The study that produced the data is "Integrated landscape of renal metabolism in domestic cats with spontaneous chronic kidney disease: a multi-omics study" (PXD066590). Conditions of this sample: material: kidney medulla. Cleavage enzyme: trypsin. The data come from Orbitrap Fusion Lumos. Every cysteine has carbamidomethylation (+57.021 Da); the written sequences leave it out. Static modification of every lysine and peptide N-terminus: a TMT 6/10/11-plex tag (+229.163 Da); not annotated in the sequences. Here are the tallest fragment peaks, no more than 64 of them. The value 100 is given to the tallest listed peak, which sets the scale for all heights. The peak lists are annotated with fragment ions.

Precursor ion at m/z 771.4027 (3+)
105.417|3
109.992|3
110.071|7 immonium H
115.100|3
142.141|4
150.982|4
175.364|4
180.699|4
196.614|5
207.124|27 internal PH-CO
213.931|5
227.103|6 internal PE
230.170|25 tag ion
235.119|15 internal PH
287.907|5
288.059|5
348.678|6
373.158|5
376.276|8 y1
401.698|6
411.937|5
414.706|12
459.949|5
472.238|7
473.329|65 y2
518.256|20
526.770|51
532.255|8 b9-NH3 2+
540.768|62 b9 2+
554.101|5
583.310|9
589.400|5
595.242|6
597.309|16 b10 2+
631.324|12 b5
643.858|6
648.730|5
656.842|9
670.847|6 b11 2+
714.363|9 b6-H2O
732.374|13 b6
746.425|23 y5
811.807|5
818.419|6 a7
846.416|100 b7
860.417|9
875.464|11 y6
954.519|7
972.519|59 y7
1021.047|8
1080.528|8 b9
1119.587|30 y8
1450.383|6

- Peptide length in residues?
  Residues: 18.

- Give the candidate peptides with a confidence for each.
  GEGGTTNPHIFPEGSEPK, very high, 99%

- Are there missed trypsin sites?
  No missed cleavages.

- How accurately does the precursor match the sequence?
  The mass error is +0.5 ppm, as the calculated m/z is 771.4023.